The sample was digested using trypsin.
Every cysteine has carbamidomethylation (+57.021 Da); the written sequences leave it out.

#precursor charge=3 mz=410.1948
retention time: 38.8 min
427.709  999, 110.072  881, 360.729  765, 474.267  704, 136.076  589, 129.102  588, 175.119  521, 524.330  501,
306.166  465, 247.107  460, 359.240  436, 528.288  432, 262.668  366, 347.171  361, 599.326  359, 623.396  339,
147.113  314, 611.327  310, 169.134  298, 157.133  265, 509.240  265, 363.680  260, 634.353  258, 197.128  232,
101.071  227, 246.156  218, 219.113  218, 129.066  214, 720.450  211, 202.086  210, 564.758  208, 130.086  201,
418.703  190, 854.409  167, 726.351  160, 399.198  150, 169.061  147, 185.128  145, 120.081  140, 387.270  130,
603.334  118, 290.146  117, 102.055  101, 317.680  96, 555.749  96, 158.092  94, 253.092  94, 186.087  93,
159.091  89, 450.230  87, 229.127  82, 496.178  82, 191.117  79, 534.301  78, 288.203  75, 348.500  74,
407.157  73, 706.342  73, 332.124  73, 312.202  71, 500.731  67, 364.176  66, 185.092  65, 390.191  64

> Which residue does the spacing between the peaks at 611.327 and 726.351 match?
The gap amounts to 115.024; the matching residue is aspartate (D) at residue mass 115.027.

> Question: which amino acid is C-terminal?
Residue: arginine (R).

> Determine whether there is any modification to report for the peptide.
Yes, as follows: dehydration on T3.

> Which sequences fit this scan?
{"GAT(-18.01)YGADHDLAR": "90%"}

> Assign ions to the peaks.
a2: 101.07
Imm-H: 110.07
b2: 129.07
Imm-Y: 136.08
internal-LA-28: 157.13
y1-17: 158.09
y1: 175.12
internal-LA: 185.13
internal-T(-18.01)Y-28: 219.11
y2-17: 229.13
y2: 246.16
internal-T(-18.01)Y: 247.11
internal-DH: 253.09
y5^2: 306.17
y3: 359.24
y6^2: 363.68
y7-18^2: 390.19
y7^2: 399.20
internal-YGAD: 407.16
y8-18^2: 418.70
y8^2: 427.71
y4: 474.27
y9-17^2: 500.73
y9^2: 509.24
y5: 611.33
y6: 726.35
y8: 854.41

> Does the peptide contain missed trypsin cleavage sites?
Zero.

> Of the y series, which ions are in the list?
y1, y2, y3, y4, y5, y6, y7, y8 and y9.

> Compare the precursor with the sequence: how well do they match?
theoretical_mz=410.1950; error=-0.6 ppm.

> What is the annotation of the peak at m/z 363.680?
m/z 363.680 represents y6^2, namely the last 6 residues (DHDLAR), charge 2+.